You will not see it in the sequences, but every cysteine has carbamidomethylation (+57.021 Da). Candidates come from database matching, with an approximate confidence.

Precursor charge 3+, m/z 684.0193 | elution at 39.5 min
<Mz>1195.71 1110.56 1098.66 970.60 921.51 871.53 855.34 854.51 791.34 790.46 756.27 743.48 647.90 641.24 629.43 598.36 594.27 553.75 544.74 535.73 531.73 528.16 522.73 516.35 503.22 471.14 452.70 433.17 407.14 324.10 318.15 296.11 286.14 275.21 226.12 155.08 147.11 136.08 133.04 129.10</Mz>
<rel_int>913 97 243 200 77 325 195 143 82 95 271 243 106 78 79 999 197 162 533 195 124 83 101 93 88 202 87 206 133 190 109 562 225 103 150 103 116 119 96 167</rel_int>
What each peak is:
598.36  y11²⁺
1195.71  y11
296.11  a2
871.53  y7
756.27  b6
743.48  y6
1098.66  y10
286.14  internal GID
433.17  internal M(+15.99)GID
471.14  b3
970.60  y8
855.34  b7
324.10  b2
129.10  y1-H2O
226.12  internal PGA
854.51  y7-NH3
407.14  b3-CH4SO
136.08  Y immonium
147.11  y1
318.15  internal M(+15.99)GI
647.90  y12²⁺
275.21  y2
155.08  internal PG
133.04  a1
790.46  y15²⁺
516.35  y4
528.16  b4
791.34  b7-CH4SO
629.43  y5
641.24  b5
Peptide matches:
1. CYM(+15.99)GIDVPGAVQNIQLKK (confidence 0.99)
Mods: oxidation on M3
Matched intensity: 80%
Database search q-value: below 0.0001
Precursor neutral mass: 2049.036 Da
Residues whose order the peaks leave open: C1-Y2, G9-A10, Q15-L16

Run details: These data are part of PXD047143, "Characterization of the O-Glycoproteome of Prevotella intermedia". Source species: Prevotella intermedia ATCC 25611 = DSM 20706. The digestion used trypsin. The instrument used was Orbitrap Fusion Lumos.